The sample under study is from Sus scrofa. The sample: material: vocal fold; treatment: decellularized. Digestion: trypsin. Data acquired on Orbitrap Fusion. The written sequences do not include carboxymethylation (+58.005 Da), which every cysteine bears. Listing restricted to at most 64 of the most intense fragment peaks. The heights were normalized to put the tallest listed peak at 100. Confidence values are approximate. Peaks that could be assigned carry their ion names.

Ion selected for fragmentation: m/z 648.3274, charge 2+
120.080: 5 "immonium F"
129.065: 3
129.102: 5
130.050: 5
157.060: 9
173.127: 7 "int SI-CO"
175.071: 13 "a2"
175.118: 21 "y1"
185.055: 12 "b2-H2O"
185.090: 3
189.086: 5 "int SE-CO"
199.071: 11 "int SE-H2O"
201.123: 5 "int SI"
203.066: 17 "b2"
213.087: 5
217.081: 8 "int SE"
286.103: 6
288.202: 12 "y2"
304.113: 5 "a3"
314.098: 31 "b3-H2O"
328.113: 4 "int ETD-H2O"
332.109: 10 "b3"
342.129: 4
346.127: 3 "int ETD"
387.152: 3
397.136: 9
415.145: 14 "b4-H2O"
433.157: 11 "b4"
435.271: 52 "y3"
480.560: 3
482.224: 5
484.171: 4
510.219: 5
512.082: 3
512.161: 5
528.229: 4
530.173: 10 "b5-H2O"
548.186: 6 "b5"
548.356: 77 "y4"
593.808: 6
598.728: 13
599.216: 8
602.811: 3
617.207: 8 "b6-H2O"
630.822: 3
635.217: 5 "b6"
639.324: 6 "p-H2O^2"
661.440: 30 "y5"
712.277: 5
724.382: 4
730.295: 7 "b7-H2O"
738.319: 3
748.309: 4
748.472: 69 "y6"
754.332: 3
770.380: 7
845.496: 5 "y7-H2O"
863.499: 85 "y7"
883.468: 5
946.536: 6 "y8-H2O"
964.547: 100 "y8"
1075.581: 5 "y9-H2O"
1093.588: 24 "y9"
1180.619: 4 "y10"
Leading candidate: N[Deamidated]SETDSIIFIR 99%
Modified residues: deamidation on N1; Precursor mass error: -0.2 ppm; Share of listed intensity explained: 83%; Observed mass: 1294.640 Da